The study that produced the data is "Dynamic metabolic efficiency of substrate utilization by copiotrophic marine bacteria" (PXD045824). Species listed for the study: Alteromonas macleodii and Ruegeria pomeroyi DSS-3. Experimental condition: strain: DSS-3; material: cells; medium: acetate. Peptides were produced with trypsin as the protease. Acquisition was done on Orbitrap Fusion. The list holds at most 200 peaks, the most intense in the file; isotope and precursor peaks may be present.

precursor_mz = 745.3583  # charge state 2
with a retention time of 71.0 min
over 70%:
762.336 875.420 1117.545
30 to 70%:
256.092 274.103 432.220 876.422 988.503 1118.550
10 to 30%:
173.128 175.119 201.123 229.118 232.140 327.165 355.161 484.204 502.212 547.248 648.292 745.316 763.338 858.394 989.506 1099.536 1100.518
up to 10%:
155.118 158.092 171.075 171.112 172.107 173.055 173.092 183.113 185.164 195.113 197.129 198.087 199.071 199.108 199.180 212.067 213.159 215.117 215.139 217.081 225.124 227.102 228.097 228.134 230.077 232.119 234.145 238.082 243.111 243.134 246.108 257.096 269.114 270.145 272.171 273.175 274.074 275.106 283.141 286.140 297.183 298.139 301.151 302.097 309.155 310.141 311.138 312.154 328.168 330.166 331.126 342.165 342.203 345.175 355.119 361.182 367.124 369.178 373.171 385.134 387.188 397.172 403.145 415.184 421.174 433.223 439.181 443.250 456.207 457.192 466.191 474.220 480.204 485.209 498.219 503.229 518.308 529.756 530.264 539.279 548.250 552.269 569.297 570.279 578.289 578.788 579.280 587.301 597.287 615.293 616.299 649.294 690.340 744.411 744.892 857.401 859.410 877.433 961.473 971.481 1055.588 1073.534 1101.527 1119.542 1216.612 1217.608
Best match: GDTVEIINTDAEGR
Certainty: firm
Mods: none | Molecular formula: C60H100N18O26 | Monoisotopic mass: 1488.7056 Da | Matched intensity: 81% | Cleavages seen: 12 of 13 | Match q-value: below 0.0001 | Source protein: Probable cytosol aminopeptidase (pepA, Q5LQN5) | Location: 332-345 | Protein's organism: Ruegeria pomeroyi | Neutral mass: 1488.702 Da
Ion assignments: y1 +R = 175.12, y2 +G = 232.14, y3 +E = 361.18, y4 +A = 432.22, y5 +D = 547.25, y6 +T = 648.29, y7 +N = 762.34, y8 +I = 875.42, y9 +I = 988.50, y10 +E = 1117.55, y11 +V = 1216.61, b2 +GD = 173.06, b3 +T = 274.10, b4 +V = 373.17, b5 +E = 502.21, b6 +I = 615.29, y1-NH3 = 158.09, y8-NH3 = 858.39, y9-NH3 = 971.48, y10-H2O = 1099.54, y10-NH3 = 1100.52, b3-H2O = 256.09, b4-H2O = 355.16, b5-H2O = 484.20, b6-H2O = 597.29, a3 = 246.11, a4 = 345.18, a5 = 474.22, a6 = 587.30, int(TV-CO) = 173.13, int(TV-H2O) = 183.11, int(DT-H2O) = 199.07, int(TV) = 201.12, int(EI-CO) = 215.14, int(DT) = 217.08, int(EI-H2O) = 225.12, int(IN) = 228.13, int(VE) = 229.12, int(EI) = 243.13, int(TVE-H2O) = 312.15, int(TVE) = 330.17, int(NTD) = 331.13, int(VEI) = 342.20, int(TVEI) = 443.25, b3-H2O iso1 = 257.10, b3 iso1 = 275.11, y4 iso1 = 433.22, b5-H2O iso1 = 485.21, y5 iso1 = 548.25, b6 iso1 = 616.30, y6 iso1 = 649.29, y7 iso1 = 763.34, y8 iso1 = 876.42, y9 iso1 = 989.51, y10-NH3 iso1 = 1101.53, y10 iso1 = 1118.55, y11 iso1 = 1217.61